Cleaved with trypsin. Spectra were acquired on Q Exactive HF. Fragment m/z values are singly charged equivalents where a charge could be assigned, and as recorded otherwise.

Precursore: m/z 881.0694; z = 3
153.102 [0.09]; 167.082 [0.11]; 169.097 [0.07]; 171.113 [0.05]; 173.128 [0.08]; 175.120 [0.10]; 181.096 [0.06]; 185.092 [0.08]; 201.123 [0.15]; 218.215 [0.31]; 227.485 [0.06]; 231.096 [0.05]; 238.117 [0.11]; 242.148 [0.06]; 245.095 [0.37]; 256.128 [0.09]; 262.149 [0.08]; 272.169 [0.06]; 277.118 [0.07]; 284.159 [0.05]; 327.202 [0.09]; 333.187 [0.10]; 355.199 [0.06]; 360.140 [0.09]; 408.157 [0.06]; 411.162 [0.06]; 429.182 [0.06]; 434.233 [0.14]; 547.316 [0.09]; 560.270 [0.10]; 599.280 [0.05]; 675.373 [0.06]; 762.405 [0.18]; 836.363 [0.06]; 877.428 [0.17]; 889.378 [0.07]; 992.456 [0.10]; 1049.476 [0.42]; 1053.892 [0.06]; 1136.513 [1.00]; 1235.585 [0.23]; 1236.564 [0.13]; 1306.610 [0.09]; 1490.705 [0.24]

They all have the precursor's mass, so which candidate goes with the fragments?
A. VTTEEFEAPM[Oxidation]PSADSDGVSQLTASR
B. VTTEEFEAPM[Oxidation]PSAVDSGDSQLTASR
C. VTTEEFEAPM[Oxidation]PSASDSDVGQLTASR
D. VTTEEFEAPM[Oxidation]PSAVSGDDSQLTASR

VTTEEFEAPM[Oxidation]PSAVSGDDSQLTASR, labeled D.

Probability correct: 0.99
Peaks accounted for:
* 175.120 = y1 +R
* 262.149 = y2 +S
* 333.187 = y3 +A
* 434.233 = y4 +T
* 547.316 = y5 +L
* 675.373 = y6 +Q
* 762.405 = y7 +S
* 877.428 = y8 +D
* 992.456 = y9 +D
* 1049.476 = y10 +G
* 1136.513 = y11 +S
* 1235.585 = y12 +V
* 1306.610 = y13 +A
* 1490.705 = y15 +PS
* 201.123 = b2 +VT
* 836.363 = b7
* 284.159 = b3-H2O
* 889.378 = b8-H2O
* 173.128 = a2
* 167.082 = int(PS-H2O)
* 169.097 = int(AP)
* 171.113 = int(AV)
* 185.092 = int(PS)
* 231.096 = int(TE)
* 238.117 = int(PSA-H2O)
* 242.148 = int(QL)
* 245.095 = int(PM[Oxidation])
* 256.128 = int(PSA)
* 277.118 = int(EF)
* 360.140 = int(TEE)
* 599.280 = int(PM[Oxidation]PSAV)